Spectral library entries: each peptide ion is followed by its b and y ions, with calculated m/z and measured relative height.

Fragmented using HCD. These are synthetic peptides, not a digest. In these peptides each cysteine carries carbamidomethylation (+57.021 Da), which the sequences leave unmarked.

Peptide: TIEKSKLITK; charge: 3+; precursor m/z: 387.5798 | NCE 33
147.113 82 y1
215.139 46 b2
237.668 2 y4++
248.160 100 y2
345.231 4 y6++
361.245 41 y3
409.279 29 y7++
472.277 3 b4
473.800 31 y8++
474.329 31 y4
530.342 12 y9++
559.309 2 b5
602.424 15 y5
687.404 3 b6
689.456 77 y6
800.488 11 b7
817.551 20 y7
913.572 2 b8
946.593 7 y8

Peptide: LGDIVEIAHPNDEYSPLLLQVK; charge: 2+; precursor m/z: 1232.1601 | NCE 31
147.113 9 y1
246.181 27 y2
286.140 24 b3
374.240 38 y3
399.224 19 b4
487.324 49 y4
498.292 14 b5
600.408 23 y5
627.335 37 b6
702.344 1 b13++
740.419 18 b7
758.406 5 y13++
783.875 2 b14++
810.545 38 y7
826.936 14 y14++
862.454 6 y15++
875.918 24 b16++
897.577 14 y8
918.996 14 y16++
932.460 25 b17++
948.515 81 b9
983.518 9 y17++
989.002 15 b18++
1033.052 7 y18++
1045.568 8 b10
1060.640 7 y9
1089.594 9 y19++
1109.573 3 b20++
1147.107 2 y20++
1159.107 4 b21++
1159.611 11 b11
1189.683 13 y10
1274.638 12 b12
1304.710 4 y11
1403.680 7 b13
1418.753 6 y12
1515.805 100 y13
1566.743 12 b14
1652.864 22 y14
1723.901 16 y15
1836.985 6 y16
1863.912 9 b17
1966.028 4 y17
1976.996 9 b18

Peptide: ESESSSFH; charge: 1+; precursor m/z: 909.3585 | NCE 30
156.077 23 y1
346.124 100 b3
390.177 70 y3
433.157 17 b4
477.209 36 y4
520.189 14 b5
564.241 30 y5

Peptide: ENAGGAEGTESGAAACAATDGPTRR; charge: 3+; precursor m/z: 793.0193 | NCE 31
175.119 8 y1
244.093 25 b2
293.675 15 y5++
315.130 13 b3
500.210 3 b6
586.342 70 y5
623.802 4 y12++
659.320 4 y13++
687.831 14 y14++
731.347 29 y15++
795.868 20 y16++
846.392 20 y17++
874.903 100 y18++
939.424 68 y19++
974.943 31 y20++
1003.453 33 y21++
1031.964 55 y22++
1060.418 2 b12
1067.483 27 y23++
1575.634 2 b18

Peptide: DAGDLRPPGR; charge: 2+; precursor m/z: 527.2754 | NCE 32
175.119 8 y1
187.071 6 b2
244.093 3 b3
291.677 2 y5++
329.193 1 y3
348.219 100 y6++
359.120 5 b4
405.733 1 y7++
426.246 27 y4
434.243 2 y8++
469.762 64 y9++
472.204 1 b5
628.305 9 b6
879.432 4 b9

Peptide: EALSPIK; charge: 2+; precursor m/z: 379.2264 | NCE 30
147.113 42 y1
201.087 6 b2
222.644 2 y4++
260.197 20 y2
279.186 2 y5++
357.250 100 y3
444.282 100 y4
557.366 30 y5
628.403 6 y6